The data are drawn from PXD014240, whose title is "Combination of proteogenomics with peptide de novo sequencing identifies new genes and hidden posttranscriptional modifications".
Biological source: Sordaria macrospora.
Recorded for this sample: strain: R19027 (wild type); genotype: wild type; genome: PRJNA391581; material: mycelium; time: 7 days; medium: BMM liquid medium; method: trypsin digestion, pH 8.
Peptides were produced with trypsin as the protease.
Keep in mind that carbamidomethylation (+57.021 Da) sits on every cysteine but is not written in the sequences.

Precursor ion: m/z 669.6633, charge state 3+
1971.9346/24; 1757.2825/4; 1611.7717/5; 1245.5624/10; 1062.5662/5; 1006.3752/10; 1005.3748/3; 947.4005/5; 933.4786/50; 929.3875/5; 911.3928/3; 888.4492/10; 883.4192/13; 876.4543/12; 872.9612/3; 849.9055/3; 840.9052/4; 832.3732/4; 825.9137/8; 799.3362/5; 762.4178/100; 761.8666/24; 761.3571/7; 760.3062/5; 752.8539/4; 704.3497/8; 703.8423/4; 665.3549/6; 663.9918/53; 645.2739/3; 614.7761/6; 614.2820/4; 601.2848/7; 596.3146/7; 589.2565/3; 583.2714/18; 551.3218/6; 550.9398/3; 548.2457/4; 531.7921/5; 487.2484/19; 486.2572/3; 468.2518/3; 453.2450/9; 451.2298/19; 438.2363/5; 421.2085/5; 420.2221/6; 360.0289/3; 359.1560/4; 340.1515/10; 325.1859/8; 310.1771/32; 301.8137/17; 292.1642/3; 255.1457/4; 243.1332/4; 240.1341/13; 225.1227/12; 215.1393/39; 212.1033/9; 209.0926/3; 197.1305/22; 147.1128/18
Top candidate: ELDKN[Deamidated]SEEKGNPNLQYK
Confidence: fairly confident, 95%
Could also be: none in contention
Mods: deamidation on N5; Monoisotopic mass: 2005.9593 Da; Matched intensity: 64%; Bond coverage: 11 of 16; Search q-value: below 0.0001; Protein match: catechol O-methyltransferase (SMACR_03043, A0A8S8ZNT0); Residues: 220-236; Organism: Sordaria macrospora; Residues whose order the peaks leave open: E1-L2, D3-K4, S6-K9
What each peak is: 147.11 -> y1, 310.18 -> y2, 438.24 -> y3, 551.32 -> y4, 665.35 -> y5, 762.42 -> y6, 876.45 -> y7, 933.48 -> y8, 703.84 -> y12(2+), 761.36 -> y13(2+), 243.13 -> b2, 486.26 -> b4, 601.28 -> b5, 1245.56 -> b11, 292.16 -> y2-18, 420.22 -> y3-18, 421.21 -> y3-17, 752.85 -> y13-17(2+), 225.12 -> b2-18, 340.15 -> b3-18, 468.25 -> b4-18, 583.27 -> b5-18, 799.34 -> b7-18, 929.39 -> b8-17, 614.28 -> b11-18(2+), 614.78 -> b11-17(2+), 840.91 -> b15-17(2+), 215.14 -> a2, 663.99 -> prec-17(3+), 212.10 -> int NP, 325.19 -> int PNL, 359.16 -> int DKN[Deamidated], 453.25 -> int PNLQ